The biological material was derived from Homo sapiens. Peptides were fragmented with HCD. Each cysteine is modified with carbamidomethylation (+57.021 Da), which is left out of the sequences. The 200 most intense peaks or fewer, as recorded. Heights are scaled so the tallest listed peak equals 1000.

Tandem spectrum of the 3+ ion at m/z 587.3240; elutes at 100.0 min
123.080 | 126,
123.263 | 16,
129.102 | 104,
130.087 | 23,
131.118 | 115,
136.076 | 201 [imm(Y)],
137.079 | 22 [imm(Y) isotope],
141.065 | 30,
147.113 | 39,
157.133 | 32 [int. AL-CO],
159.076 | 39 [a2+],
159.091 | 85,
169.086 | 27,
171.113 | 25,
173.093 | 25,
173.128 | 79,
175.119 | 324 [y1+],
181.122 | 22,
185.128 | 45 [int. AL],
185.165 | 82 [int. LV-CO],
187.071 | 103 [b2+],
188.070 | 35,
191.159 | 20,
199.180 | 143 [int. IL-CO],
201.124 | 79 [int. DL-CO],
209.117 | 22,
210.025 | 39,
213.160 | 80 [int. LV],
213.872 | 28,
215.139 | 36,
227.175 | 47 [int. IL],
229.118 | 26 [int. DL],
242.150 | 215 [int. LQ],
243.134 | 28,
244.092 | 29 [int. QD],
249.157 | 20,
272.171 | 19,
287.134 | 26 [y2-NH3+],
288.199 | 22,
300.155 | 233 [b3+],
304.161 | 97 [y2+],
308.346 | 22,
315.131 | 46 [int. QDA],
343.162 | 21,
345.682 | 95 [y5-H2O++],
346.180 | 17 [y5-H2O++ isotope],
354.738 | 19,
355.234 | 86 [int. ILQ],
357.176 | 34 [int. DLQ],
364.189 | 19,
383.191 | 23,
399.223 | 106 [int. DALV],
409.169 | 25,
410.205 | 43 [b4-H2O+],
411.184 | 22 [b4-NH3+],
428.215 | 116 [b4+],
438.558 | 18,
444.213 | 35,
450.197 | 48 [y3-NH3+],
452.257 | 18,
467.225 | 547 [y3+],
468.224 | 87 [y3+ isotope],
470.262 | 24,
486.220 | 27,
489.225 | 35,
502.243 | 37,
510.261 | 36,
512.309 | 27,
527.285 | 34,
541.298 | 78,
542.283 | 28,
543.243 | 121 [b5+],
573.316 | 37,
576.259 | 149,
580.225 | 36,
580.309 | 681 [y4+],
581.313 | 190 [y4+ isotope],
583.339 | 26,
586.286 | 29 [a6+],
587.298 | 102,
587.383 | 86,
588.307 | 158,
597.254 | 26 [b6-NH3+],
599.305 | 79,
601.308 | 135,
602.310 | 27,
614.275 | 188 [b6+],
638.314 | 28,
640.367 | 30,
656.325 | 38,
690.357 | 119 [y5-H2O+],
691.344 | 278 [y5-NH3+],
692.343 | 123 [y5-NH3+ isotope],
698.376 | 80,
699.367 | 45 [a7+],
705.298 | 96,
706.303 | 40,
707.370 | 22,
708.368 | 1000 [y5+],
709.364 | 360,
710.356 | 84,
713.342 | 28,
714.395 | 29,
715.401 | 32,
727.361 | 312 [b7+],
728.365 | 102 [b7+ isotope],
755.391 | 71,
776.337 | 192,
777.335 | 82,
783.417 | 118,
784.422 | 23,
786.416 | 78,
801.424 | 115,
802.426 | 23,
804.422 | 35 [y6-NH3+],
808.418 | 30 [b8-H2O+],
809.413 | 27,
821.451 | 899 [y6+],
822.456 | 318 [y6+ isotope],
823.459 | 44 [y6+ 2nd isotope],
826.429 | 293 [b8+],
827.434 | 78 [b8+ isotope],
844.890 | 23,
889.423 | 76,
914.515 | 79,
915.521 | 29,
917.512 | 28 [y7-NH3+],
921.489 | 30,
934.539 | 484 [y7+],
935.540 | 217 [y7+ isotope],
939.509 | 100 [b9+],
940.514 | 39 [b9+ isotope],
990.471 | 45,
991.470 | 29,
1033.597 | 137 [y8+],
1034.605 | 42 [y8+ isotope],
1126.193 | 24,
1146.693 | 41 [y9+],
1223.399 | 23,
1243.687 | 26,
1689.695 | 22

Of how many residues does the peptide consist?
Residues: 15.

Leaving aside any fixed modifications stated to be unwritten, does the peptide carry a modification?
Negative.

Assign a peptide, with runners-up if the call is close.
ADLQDALVILQLYER
Estimated confidence: very strong
Lower-ranked matches: none

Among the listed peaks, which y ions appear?
y1, y2, y3, y4, y5, y6, y7, y8 and y9.